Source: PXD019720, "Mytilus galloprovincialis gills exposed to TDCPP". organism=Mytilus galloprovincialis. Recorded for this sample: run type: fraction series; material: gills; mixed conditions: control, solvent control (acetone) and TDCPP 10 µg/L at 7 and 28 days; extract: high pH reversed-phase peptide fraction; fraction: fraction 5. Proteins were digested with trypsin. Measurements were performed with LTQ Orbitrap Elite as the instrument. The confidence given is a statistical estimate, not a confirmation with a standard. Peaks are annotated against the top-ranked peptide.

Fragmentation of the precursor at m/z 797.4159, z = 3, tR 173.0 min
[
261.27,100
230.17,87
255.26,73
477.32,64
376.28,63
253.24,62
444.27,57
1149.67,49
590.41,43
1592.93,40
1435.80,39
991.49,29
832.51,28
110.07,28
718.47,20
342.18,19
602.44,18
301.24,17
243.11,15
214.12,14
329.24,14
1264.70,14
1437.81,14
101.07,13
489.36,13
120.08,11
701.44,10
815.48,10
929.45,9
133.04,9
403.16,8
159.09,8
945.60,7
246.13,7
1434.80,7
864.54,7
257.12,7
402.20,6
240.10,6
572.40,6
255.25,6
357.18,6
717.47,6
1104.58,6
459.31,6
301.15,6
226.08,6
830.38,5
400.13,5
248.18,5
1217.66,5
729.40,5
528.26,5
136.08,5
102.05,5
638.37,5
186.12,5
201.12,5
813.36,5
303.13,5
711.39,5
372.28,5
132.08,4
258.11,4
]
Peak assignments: 376.28 is y1 | 477.32 is y2 | 590.41 is y3 | 718.47 is y4 | 832.51 is y5 | 945.60 is y6 | 214.12 is b2 | 342.18 is b3 | 528.26 is b4 | 830.38 is b7 | 929.45 is b8 | 459.31 is y2-18 | 572.40 is y3-18 | 701.44 is y4-17 | 815.48 is y5-17 | 813.36 is b7-17 | 186.12 is a2 | 301.15 is internal SNV | 303.13 is internal TSN | 357.18 is internal VEQ | 402.20 is internal TSNV | 101.07 is imm Q | 102.05 is imm E | 133.04 is imm C(cam) | 159.09 is imm W | 230.17 is intact tag
Assignment: VNQWTSNVVEQC[Carbamidomethyl]LNQLTK[TMT6plex], 0.99
Modified residues: carbamidomethylation on C12 and a TMT 6/10/11-plex tag on K18
Chemical formula: C100[13C]4H169N28[15N]O33S
Explained intensity: 39%
Bonds covered: 11 of 17
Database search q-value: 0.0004
Protein: Dynein light chain Tctex-type 1 (MGAL_10B064678, A0A8B6CNS6)
Residues: 81-98
Species: Mytilus galloprovincialis
Measured neutral mass: 2389.226 Da
Order not shown by the fragments: V1-N2, T5-N7, V9-C12